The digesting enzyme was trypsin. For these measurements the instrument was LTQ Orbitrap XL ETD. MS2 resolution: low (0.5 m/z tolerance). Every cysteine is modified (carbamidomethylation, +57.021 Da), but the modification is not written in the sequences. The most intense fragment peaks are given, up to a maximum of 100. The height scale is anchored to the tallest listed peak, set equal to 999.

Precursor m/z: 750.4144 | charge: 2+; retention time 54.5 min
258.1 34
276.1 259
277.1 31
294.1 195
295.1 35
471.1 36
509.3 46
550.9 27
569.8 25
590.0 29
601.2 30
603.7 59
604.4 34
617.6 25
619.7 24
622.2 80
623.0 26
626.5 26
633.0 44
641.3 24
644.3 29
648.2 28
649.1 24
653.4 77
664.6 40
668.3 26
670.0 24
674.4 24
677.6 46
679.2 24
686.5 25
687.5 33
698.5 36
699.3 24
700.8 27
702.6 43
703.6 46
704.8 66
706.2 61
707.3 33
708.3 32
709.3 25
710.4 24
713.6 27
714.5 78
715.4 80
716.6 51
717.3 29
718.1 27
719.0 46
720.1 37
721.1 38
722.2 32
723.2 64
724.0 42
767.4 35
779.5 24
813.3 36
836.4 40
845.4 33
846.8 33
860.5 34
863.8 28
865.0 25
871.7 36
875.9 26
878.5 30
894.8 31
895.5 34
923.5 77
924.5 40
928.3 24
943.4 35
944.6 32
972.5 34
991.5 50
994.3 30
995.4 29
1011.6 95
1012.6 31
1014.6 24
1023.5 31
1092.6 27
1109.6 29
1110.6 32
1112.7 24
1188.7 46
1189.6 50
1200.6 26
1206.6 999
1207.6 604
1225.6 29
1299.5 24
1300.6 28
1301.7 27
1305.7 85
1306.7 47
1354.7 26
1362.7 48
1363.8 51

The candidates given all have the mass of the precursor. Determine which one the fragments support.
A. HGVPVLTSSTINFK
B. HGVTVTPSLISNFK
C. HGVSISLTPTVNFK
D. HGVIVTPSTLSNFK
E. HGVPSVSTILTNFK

(E)
Matching the b and y ions to the spectrum gives 13 for A, 10 for B, 8 for C, 11 for D and 16 for E.

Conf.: 0.99
Marked peaks: 1206.6: y11 | 1207.6: y11 isotope | 276.1: b3-H2O or y2-H2O | 294.1: b3 or y2 | 1305.7: y12 | 622.2: y5 | 923.5: y8 | 1363.8: y13 isotope | 991.5: b10 | 1362.7: y13 | 1306.7: y12 isotope | 509.3: y4 | 836.4: y7 | 924.5: y8 isotope | 860.5: b9-H2O | 878.5: b9 | 1109.6: y10 | 1092.6: b11 | 623.0: y5 isotope